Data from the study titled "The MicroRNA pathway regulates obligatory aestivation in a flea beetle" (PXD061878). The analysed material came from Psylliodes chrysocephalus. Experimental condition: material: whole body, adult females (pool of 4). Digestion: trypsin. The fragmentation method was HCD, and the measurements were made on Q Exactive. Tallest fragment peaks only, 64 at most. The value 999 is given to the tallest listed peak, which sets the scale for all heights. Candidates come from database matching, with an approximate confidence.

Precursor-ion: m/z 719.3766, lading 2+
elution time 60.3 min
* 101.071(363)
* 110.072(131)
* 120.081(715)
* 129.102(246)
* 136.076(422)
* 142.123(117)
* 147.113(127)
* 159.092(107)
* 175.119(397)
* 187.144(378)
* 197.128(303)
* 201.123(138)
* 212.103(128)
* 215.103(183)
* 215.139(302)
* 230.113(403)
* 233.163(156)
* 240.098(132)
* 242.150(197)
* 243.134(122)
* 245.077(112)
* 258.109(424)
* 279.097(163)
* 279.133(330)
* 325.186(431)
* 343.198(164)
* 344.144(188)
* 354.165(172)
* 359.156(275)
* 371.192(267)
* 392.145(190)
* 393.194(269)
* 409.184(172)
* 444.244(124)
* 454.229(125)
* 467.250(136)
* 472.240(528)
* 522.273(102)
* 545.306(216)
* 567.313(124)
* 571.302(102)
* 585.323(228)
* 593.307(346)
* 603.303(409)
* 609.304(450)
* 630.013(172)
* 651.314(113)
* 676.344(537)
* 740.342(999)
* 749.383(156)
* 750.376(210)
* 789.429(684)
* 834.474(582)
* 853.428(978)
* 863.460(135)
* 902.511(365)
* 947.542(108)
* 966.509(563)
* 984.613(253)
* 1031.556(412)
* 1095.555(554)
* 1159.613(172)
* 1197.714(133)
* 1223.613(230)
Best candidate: LTQELLMSLSM[+15.9949]R (highly likely)
Elemental formula: C60H108N16O20S2; Calculated mass: 1436.7367 Da; Protein match: Uncharacterized protein (PSYICH_LOCUS665, A0A9P0CKB1); Protein positions: 120-131; Protein's organism: Psylliodes chrysocephalus
Ions assigned: y6 = 740.342, y7 = 853.428, y7-CH4SO = 789.429, y8 = 966.509, y9 = 1095.555, y6-CH4SO = 676.344, b4 = 472.240, y5 = 609.304, b3-H2O = 325.186, internal QE = 258.109, y9-CH4SO = 1031.556, y10-H2O++ = 603.303, internal TQ = 230.113, y1 = 175.119, a2 = 187.144, y8-CH4SO = 902.511, Q immonium = 101.071, b2-H2O = 197.128, b2 = 215.139, internal TQE = 359.156, internal QEL = 371.192, y10 = 1223.613, b5 = 585.323, y5-CH4SO = 545.306, y10-CH4SO = 1159.613, y3 = 409.184, b3 = 343.198, internal SL = 201.123, internal QE-H2O = 240.098, internal TQ-H2O = 212.103, b4-H2O = 454.229, a4 = 444.244, b5-H2O = 567.313, internal EL = 243.134, y4 = 522.273